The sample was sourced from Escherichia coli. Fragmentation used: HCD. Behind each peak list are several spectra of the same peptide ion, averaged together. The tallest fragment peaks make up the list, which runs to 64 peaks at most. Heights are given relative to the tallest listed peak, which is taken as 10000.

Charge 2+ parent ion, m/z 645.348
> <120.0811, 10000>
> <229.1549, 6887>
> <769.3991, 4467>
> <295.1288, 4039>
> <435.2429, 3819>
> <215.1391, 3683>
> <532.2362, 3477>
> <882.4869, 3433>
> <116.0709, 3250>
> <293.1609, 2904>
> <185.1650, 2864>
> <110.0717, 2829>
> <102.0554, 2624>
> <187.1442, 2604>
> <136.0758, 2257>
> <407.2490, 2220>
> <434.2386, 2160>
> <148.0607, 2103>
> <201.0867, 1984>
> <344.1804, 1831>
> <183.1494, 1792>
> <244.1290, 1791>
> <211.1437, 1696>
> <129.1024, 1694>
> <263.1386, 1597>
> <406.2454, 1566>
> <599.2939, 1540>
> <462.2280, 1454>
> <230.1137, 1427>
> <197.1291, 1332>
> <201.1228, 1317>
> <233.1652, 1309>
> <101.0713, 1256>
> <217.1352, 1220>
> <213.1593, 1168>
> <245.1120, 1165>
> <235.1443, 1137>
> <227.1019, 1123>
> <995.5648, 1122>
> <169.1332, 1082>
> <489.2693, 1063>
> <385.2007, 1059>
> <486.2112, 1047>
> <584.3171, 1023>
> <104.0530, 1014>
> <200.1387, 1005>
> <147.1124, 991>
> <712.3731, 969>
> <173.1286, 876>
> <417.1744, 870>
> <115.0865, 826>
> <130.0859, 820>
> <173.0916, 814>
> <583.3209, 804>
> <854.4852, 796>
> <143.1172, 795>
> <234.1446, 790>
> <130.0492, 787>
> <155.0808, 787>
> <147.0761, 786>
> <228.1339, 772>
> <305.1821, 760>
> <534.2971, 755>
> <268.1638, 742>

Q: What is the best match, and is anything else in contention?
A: HYNALIGLLFE, near certain

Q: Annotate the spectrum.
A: 148.0607 (y1+) | 295.1288 (y2+) | 486.2112 (b4+) | 599.2939 (b5+) | 712.3731 (b6+) | 769.3991 (b7+) | 385.2007 (b7++) | 882.4869 (b8+) | 995.5648 (b9+) | 130.0492 (y1-H2O+) | 854.4852 (a8+) | 462.2280 (int(YNAL)) | 102.0554 (immonium E) | 110.0717 (immonium H) | 120.0811 (immonium F) | 136.0758 (immonium Y)

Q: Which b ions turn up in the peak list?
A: b4, b5, b6, b7, b8 and b9.